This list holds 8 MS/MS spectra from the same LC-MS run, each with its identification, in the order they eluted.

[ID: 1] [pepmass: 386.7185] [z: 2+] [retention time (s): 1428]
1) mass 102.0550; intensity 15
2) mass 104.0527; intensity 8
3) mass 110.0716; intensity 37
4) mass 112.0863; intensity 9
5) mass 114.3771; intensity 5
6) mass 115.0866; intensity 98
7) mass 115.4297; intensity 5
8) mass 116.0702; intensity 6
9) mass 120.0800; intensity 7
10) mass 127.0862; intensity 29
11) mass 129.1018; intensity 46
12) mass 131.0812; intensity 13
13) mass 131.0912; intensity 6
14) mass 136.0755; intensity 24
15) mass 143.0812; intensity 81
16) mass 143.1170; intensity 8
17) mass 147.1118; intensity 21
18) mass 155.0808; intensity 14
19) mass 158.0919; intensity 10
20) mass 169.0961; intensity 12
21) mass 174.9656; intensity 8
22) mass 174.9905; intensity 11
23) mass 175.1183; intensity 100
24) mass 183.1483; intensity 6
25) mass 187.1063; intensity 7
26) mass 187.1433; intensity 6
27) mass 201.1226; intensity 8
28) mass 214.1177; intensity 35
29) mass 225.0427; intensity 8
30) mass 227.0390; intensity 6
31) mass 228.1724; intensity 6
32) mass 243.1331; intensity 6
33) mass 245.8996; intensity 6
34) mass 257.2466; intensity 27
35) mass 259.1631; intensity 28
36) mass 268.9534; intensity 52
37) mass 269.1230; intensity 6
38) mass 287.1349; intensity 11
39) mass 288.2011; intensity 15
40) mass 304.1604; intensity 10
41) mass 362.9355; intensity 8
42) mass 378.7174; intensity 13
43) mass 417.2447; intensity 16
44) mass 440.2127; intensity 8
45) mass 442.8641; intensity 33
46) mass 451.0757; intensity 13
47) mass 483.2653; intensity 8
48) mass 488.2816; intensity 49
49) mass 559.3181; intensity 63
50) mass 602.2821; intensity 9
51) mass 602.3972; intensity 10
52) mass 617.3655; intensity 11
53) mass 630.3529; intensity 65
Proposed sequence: AAAAALER, confident
Order not fixed by the main ion series: none
Fragment assignments: 175.1183 -> y1+; 304.1604 -> y2+; 417.2447 -> y3+; 488.2816 -> y4+; 559.3181 -> y5+; 630.3529 -> y6+; 143.0812 -> b2+; 214.1177 -> b3+; 158.0919 -> y1-NH3+; 287.1349 -> y2-NH3+; 115.0866 -> a2+; 243.1331 -> internal LE; 102.0550 -> Imm-E; 112.0863 -> Imm-R-NH3

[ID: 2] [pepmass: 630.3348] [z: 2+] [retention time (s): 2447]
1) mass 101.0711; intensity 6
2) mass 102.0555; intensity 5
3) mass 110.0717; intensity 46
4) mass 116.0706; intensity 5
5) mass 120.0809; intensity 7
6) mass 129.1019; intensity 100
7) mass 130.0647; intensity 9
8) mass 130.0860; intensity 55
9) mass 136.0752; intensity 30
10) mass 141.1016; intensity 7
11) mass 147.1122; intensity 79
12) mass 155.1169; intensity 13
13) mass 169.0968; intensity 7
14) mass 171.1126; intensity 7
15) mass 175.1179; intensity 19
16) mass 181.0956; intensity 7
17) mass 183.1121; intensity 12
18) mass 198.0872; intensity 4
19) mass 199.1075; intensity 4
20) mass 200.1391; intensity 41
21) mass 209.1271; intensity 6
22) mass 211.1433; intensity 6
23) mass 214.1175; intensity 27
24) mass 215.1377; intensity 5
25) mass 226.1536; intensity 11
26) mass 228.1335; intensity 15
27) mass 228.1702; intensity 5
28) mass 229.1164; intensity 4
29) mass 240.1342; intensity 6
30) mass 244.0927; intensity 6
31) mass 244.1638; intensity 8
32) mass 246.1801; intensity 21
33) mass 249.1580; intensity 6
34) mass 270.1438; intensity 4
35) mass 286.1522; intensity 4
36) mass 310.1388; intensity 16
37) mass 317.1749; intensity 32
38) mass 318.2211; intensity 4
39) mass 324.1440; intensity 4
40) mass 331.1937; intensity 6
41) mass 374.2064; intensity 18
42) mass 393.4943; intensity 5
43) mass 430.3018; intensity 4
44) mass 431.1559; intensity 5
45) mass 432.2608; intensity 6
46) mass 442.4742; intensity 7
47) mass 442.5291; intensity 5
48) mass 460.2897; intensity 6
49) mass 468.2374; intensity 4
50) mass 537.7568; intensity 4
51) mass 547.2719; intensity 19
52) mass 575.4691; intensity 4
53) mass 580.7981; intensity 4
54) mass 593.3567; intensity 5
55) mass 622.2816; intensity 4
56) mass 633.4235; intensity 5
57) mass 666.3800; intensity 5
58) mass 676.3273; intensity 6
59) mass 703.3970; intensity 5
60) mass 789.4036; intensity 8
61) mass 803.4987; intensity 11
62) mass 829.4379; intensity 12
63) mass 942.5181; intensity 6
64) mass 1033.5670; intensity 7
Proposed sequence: VNEKIDEWVK, confident
Order not fixed by the main ion series: E3-K4, D6-E7
Fragment assignments: 147.1122 -> y1+; 246.1801 -> y2+; 432.2608 -> y3+; 676.3273 -> y5+; 789.4036 -> y6+; 580.7981 -> y9++; 214.1175 -> b2+; 129.1019 -> y1-H2O+; 130.0860 -> y1-NH3+; 228.1702 -> y2-H2O+; 431.1559 -> internal DEW; 102.0555 -> Imm-E
Likely interfering peptide: KPTEPLYIAVK (2+), giving 226.1536 -> b2+; 430.3018 -> y4+; 666.3800 -> b6+; 803.4987 -> y7+; 829.4379 -> b7+

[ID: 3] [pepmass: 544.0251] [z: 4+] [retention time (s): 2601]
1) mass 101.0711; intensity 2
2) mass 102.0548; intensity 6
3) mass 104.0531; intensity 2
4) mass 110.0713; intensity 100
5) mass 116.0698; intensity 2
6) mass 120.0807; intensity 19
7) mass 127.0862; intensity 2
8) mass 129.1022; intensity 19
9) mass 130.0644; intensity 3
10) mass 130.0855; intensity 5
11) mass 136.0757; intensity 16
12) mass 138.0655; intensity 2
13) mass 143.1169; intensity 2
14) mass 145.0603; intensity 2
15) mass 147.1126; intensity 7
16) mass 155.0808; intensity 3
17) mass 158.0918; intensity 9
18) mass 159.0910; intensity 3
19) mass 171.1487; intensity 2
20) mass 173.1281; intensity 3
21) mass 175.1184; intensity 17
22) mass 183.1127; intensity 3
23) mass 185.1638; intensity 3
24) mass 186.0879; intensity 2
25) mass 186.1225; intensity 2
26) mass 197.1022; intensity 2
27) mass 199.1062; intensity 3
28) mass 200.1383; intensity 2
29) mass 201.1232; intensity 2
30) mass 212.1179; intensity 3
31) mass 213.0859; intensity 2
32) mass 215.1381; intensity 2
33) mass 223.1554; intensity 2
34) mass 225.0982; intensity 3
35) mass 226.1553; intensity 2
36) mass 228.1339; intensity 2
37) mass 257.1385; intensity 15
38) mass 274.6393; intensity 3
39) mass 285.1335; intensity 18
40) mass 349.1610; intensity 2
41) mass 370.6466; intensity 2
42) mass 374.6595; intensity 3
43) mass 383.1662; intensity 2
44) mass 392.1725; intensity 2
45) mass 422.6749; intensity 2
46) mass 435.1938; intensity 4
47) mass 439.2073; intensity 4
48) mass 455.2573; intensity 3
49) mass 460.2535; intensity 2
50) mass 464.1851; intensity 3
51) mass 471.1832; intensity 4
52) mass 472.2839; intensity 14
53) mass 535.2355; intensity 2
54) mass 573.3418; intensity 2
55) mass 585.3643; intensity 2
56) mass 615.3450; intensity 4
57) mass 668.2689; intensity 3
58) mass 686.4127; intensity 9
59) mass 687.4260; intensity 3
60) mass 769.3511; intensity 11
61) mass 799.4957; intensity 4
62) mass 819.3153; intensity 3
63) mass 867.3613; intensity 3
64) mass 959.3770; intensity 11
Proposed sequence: HFPGHGDTSVDSHLTLPTVR, probable
Order not fixed by the main ion series: H1-F2, P3-G4, H5-D7, T8-H13, P17-V19
Fragment assignments: 175.1184 -> y1+; 472.2839 -> y4+; 585.3643 -> y5+; 686.4127 -> y6+; 799.4957 -> y7+; 285.1335 -> b2+; 439.2073 -> b4+; 374.6595 -> b7++; 158.0918 -> y1-NH3+; 455.2573 -> y4-NH3+; 228.1339 -> y4-NH3++; 257.1385 -> a2+; 127.0862 -> internal PG-CO; 155.0808 -> internal PG; 173.1281 -> internal TV-CO; 183.1127 -> internal TV-H2O; 197.1022 -> internal SH-CO; 199.1062 -> internal PT; 201.1232 -> internal TV; 215.1381 -> internal LT; 225.0982 -> internal SH; 349.1610 -> internal PGHG; 464.1851 -> internal PGHGD; 110.0713 -> Imm-H; 120.0807 -> Imm-F

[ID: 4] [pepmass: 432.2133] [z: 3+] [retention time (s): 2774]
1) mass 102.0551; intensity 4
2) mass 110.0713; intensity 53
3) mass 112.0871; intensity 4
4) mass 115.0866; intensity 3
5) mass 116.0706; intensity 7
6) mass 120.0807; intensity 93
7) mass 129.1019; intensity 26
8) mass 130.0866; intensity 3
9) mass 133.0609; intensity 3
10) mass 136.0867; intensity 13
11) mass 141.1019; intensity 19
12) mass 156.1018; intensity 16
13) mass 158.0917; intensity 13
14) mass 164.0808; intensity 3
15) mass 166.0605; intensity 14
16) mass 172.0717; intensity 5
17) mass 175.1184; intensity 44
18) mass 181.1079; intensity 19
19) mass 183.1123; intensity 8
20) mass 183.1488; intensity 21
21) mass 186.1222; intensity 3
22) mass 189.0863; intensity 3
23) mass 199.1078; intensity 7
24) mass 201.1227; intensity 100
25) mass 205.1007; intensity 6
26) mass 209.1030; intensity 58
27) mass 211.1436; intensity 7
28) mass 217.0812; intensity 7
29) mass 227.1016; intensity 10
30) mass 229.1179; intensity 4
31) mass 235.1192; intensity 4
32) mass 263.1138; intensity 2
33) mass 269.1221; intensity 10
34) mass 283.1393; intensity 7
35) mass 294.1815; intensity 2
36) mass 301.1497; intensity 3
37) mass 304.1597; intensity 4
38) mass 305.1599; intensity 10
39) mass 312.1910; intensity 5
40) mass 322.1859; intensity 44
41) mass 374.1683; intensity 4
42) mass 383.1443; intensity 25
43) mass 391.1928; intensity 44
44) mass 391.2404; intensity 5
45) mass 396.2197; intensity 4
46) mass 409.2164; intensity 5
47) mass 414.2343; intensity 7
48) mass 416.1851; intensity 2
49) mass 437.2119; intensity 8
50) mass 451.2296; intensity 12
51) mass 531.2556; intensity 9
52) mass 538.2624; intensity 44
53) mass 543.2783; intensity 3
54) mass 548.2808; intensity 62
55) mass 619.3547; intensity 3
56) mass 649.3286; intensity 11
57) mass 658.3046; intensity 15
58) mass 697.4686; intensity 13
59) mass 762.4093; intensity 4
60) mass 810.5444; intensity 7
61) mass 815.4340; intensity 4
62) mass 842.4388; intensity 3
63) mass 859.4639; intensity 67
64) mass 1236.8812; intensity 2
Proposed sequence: DGKIEDVFSER, confident
Order not fixed by the main ion series: D1-K3
Fragment assignments: 175.1184 -> y1+; 304.1597 -> y2+; 391.1928 -> y3+; 538.2624 -> y4+; 301.1497 -> b3+; 414.2343 -> b4+; 543.2783 -> b5+; 658.3046 -> b6+; 158.0917 -> y1-NH3+; 374.1683 -> y3-NH3+; 283.1393 -> b3-H2O+; 396.2197 -> b4-H2O+; 199.1078 -> b4-NH3++; 102.0551 -> Imm-E; 112.0871 -> Imm-R-NH3; 120.0807 -> Imm-F
Likely interfering peptide: DIAHPITPEFR (3+), giving 229.1179 -> b2+; 322.1859 -> y2+; 437.2119 -> b4+; 451.2296 -> y3+; 548.2808 -> y4+; 649.3286 -> y5+; 762.4093 -> y6+; 859.4639 -> y7+

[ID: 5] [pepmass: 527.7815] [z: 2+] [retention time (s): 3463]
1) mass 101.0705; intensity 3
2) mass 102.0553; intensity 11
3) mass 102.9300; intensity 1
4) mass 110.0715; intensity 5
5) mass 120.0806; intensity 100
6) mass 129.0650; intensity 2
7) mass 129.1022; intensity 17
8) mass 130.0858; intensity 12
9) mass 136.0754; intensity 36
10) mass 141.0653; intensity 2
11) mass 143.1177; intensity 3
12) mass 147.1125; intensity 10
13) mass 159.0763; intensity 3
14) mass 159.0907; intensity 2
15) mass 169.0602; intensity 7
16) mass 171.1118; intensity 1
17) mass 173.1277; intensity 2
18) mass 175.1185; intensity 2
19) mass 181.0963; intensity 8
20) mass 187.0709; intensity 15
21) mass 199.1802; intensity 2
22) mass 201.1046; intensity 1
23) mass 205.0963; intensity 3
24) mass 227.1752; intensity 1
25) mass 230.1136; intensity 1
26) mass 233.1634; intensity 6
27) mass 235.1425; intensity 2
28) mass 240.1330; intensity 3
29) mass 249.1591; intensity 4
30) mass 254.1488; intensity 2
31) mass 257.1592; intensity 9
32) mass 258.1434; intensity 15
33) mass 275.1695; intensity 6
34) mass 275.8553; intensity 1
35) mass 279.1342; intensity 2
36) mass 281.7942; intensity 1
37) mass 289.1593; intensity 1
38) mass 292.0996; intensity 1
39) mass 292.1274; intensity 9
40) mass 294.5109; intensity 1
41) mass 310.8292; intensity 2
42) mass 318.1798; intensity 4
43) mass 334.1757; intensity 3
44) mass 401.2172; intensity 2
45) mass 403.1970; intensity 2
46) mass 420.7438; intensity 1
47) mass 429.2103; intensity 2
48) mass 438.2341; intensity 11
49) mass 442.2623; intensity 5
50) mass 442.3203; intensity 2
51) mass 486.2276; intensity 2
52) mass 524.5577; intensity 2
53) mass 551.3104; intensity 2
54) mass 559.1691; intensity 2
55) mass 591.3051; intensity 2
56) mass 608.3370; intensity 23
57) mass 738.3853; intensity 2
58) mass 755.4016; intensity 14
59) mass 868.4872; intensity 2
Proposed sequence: EGLFGLYQK, confident
Order not fixed by the main ion series: E1-G2
Fragment assignments: 147.1125 -> y1+; 275.1695 -> y2+; 438.2341 -> y3+; 551.3104 -> y4+; 608.3370 -> y5+; 755.4016 -> y6+; 868.4872 -> y7+; 187.0709 -> b2+; 129.1022 -> y1-H2O+; 130.0858 -> y1-NH3+; 257.1592 -> y2-H2O+; 258.1434 -> y2-NH3+; 591.3051 -> y5-NH3+; 738.3853 -> y6-NH3+; 169.0602 -> b2-H2O+; 429.2103 -> b4-H2O+; 486.2276 -> b5-H2O+; 102.0553 -> a1+; 159.0763 -> a2+; 143.1177 -> internal GL-CO; 171.1118 -> internal GL; 205.0963 -> internal FG; 292.1274 -> internal YQ; 318.1798 -> internal GLF; 334.1757 -> internal GLY; 101.0705 -> Imm-Q; 120.0806 -> Imm-F; 136.0754 -> Imm-Y

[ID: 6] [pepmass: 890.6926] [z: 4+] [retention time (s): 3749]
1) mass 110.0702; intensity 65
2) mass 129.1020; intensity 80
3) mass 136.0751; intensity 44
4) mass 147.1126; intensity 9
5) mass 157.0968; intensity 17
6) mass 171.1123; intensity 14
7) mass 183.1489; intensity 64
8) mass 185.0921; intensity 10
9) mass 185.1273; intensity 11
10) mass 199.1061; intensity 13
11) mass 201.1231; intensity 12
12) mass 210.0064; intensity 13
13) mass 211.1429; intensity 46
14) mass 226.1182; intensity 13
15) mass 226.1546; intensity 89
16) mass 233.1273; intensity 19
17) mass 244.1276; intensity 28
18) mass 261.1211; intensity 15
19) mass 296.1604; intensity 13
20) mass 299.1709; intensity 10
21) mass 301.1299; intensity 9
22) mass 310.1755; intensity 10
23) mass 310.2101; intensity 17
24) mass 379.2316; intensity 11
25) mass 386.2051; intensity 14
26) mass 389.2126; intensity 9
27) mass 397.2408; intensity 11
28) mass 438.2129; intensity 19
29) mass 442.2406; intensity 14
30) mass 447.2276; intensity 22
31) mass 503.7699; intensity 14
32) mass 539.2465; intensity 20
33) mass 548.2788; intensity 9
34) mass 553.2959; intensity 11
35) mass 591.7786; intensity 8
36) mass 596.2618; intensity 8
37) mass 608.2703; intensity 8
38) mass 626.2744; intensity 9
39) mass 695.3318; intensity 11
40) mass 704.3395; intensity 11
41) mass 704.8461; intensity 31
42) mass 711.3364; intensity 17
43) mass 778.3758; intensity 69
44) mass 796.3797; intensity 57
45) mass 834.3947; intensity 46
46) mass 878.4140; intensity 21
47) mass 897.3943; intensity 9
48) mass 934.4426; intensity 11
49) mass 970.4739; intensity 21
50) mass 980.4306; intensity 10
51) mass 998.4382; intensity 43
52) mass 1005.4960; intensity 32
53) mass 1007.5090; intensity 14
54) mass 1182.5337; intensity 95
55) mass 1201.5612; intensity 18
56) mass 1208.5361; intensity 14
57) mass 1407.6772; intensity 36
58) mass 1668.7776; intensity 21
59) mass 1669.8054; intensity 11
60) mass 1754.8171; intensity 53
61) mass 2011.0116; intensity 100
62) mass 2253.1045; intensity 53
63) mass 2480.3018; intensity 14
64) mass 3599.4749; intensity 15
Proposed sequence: DSPPTQDGVTPIVSGVAALSPYPKPSATDYTHYK, probable
Order not fixed by the main ion series: D1-Q6, D7-V9, P11-V13, S14-V16, P21-Y22, P23-K24, P25-D29
Fragment assignments: 147.1126 -> y1+; 310.1755 -> y2+; 447.2276 -> y3+; 548.2788 -> y4+; 711.3364 -> y5+; 1182.5337 -> y10+; 591.7786 -> y10++; 1407.6772 -> y12+; 704.3395 -> y12++; 834.3947 -> y14++; 1754.8171 -> y15+; 934.4426 -> y16++; 1005.4960 -> y18++; 2253.1045 -> y21+; 626.2744 -> b6+; 897.3943 -> b9+; 998.4382 -> b10+; 129.1020 -> y1-H2O+; 695.3318 -> y12-H2O++; 608.2703 -> b6-H2O+; 980.4306 -> b10-H2O+; 226.1182 -> internal VSG-H2O; 244.1276 -> internal VSG; 296.1604 -> internal PPT; 299.1709 -> internal GVAA; 310.2101 -> internal PIV; 389.2126 -> internal YPK; 397.2408 -> internal PIVS; 539.2465 -> internal PPTQD; 596.2618 -> internal PPTQDG; 110.0702 -> Imm-H; 136.0751 -> Imm-Y

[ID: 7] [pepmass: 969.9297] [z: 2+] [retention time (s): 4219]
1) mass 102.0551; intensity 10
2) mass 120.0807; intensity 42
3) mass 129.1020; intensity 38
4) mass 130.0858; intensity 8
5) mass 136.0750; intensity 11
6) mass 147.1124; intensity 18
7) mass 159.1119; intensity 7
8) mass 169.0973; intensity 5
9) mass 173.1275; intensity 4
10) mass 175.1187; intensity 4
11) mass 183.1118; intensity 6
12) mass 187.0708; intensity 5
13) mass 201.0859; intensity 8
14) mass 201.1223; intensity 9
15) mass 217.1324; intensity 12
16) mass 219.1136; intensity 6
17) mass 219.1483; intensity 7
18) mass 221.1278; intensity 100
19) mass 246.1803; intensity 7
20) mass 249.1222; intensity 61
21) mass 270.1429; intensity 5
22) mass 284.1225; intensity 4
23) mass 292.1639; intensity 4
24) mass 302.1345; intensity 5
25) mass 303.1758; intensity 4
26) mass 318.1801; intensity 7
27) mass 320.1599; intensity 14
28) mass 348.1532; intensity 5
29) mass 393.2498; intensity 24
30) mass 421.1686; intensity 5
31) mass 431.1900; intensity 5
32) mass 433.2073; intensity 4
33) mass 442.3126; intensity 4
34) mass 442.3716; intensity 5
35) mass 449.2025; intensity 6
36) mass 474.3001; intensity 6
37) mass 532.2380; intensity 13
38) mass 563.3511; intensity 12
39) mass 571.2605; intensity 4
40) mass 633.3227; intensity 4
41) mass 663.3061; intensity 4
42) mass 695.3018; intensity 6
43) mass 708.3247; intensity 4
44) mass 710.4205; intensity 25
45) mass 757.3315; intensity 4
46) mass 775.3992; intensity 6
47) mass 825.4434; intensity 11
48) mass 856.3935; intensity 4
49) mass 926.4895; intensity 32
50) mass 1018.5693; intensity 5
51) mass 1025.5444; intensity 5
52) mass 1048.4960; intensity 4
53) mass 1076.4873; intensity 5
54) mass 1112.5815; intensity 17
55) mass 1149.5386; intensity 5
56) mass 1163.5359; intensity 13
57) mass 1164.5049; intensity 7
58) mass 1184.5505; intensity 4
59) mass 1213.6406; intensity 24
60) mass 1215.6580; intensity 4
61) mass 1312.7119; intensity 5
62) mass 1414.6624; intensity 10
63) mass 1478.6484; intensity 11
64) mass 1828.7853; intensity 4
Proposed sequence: DTPFPAM(ox)SADDWDSVLR, probable
Order not fixed by the main ion series: D1-F4, P5-M7, A9-D11, W12-D13, S14-L16
Fragment assignments: 175.1187 -> y1+; 474.3001 -> y4+; 775.3992 -> y6+; 1076.4873 -> y9+; 1163.5359 -> y10+; 1478.6484 -> y13+; 120.0807 -> Imm-F
Likely interfering peptide: TFAETYKPGSTVEGEVTSVTDFGIFVK (3+), giving 147.1124 -> y1+; 246.1803 -> y2+; 249.1222 -> b2+; 320.1599 -> b3+; 393.2498 -> y3+; 449.2025 -> b4+; 563.3511 -> y5+; 710.4205 -> y6+; 825.4434 -> y7+; 926.4895 -> y8+; 1213.6406 -> y11+; 1312.7119 -> y12+

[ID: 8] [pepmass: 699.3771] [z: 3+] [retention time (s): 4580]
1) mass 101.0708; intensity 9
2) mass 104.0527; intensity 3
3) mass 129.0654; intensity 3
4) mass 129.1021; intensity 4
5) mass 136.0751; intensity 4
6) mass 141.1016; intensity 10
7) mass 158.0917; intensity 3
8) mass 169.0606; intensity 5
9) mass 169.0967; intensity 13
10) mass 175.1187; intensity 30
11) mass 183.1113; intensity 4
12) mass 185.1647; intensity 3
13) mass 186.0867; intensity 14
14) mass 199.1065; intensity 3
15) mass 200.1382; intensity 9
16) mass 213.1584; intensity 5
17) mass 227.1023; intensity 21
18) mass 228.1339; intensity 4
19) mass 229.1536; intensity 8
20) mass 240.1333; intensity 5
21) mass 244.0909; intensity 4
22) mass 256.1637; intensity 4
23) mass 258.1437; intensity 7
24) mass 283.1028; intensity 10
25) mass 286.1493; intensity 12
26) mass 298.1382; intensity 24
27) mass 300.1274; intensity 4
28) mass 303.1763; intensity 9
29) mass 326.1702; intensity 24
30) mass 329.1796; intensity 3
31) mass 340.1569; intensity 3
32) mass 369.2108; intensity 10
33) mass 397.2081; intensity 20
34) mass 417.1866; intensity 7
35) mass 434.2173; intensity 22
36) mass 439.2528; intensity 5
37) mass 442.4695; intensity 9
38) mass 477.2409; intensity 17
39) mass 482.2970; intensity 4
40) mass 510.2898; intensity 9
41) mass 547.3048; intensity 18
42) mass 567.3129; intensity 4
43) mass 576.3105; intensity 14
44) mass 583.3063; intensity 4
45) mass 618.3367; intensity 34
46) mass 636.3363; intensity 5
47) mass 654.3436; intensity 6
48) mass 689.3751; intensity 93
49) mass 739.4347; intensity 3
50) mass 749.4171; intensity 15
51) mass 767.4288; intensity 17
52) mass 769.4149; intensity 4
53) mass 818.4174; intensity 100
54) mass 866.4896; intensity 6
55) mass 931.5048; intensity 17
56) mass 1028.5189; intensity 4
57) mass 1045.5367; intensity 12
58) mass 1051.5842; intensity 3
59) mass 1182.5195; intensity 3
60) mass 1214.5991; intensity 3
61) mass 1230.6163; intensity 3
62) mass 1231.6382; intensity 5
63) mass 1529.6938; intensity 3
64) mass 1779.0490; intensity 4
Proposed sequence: APEVIGSLVGQNLEAALMQR, confident
Order not fixed by the main ion series: A1-P2, G10-Q11
Fragment assignments: 175.1187 -> y1+; 303.1763 -> y2+; 434.2173 -> y3+; 547.3048 -> y4+; 618.3367 -> y5+; 689.3751 -> y6+; 818.4174 -> y7+; 931.5048 -> y8+; 1045.5367 -> y9+; 1230.6163 -> y11+; 169.0967 -> b2+; 298.1382 -> b3+; 397.2081 -> b4+; 510.2898 -> b5+; 567.3129 -> b6+; 654.3436 -> b7+; 767.4288 -> b8+; 866.4896 -> b9+; 1051.5842 -> b11+; 158.0917 -> y1-NH3+; 286.1493 -> y2-NH3+; 417.1866 -> y3-NH3+; 1028.5189 -> y9-NH3+; 636.3363 -> b7-H2O+; 749.4171 -> b8-H2O+; 141.1016 -> a2+; 369.2108 -> a4+; 482.2970 -> a5+; 739.4347 -> a8+; 185.1647 -> internal VI-CO; 186.0867 -> internal GQ; 199.1065 -> internal PE-CO; 200.1382 -> internal NL-CO; 213.1584 -> internal VI; 227.1023 -> internal PE; 228.1339 -> internal NL; 240.1333 -> internal IGS-H2O; 256.1637 -> internal AAL; 258.1437 -> internal IGS; 300.1274 -> internal GQN; 326.1702 -> internal PEV; 439.2528 -> internal PEVI; 583.3063 -> internal PEVIGS; 101.0708 -> Imm-Q; 104.0527 -> Imm-M
Likely interfering peptide: DAGLEPNQIDEILLVGGSTR (3+), giving 244.0909 -> b3+; 477.2409 -> y5+; 576.3105 -> y6+; 1182.5195 -> b11+

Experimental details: Protease used: trypsin. The data come from Q Exactive.